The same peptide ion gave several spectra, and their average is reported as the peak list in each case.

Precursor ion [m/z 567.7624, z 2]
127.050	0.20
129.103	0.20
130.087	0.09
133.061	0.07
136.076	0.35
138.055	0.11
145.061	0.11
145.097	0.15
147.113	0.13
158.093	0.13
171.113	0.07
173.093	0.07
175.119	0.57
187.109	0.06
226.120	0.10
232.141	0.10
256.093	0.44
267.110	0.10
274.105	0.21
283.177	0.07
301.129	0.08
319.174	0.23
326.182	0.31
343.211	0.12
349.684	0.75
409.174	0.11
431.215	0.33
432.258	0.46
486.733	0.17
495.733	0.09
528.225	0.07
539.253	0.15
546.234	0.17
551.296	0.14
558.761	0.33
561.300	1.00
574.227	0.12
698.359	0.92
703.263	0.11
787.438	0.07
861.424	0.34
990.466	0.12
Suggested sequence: GSEYHELSGR
Confidence: confident
Calculated monoisotopic mass: 1133.5102 Da
Bonds covered: 9 of 9
From protein: Diacylglycerol kinase (dgkA, P0ABN1)
Organism: Escherichia coli
Residues whose order the peaks leave open: none
Peak identities: 127.050 = b2-H2O | 136.076 = Y immonium | 145.061 = b2 | 158.093 = y1-NH3 | 175.119 = y1 | 232.141 = y2 | 256.093 = b3-H2O | 267.110 = internal HE | 274.105 = b3 | 301.129 = internal YH | 319.174 = y3 | 349.684 = y6++ | 431.215 = y7++ | 432.258 = y4 | 486.733 = y8-H2O++ | 495.733 = y8++ | 539.253 = y9++ | 546.234 = a5 | 558.761 = precursor-H2O++ | 561.300 = y5 | 574.227 = b5 | 698.359 = y6 | 861.424 = y7 | 990.466 = y8

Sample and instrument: Species: Escherichia coli. Note that fragmentation was by HCD.